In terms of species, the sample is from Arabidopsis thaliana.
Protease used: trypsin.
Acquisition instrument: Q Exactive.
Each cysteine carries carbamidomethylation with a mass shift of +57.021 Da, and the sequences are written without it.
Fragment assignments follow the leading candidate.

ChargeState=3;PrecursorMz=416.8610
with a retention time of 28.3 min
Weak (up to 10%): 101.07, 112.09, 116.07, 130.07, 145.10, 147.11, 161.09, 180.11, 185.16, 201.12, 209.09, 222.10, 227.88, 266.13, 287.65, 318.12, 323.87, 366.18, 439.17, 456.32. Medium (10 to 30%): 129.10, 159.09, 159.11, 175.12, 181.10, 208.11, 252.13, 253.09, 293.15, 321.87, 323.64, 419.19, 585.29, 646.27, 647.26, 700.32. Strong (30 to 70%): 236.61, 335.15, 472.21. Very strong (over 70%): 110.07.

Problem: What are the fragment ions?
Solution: 175.12 = y1 | 335.15 = y2 | 472.21 = y3 | 236.61 = y3 2+ | 585.29 = y4 | 293.15 = y4 2+ | 700.32 = y5 | 419.19 = y6 2+ | 318.12 = y2-NH3 | 208.11 = b2-H2O | 209.09 = b2-NH3 | 266.13 = b4-H2O 2+ | 646.27 = b5-H2O | 647.26 = b5-NH3 | 323.64 = b5-H2O 2+ | 101.07 = a1 | 253.09 = int HD | 366.18 = int HDL | 439.17 = int WHD | 110.07 = imm. H | 112.09 = imm. R-NH3 | 159.09 = imm. W

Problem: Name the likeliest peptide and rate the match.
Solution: QPWHDLHCR - 0.99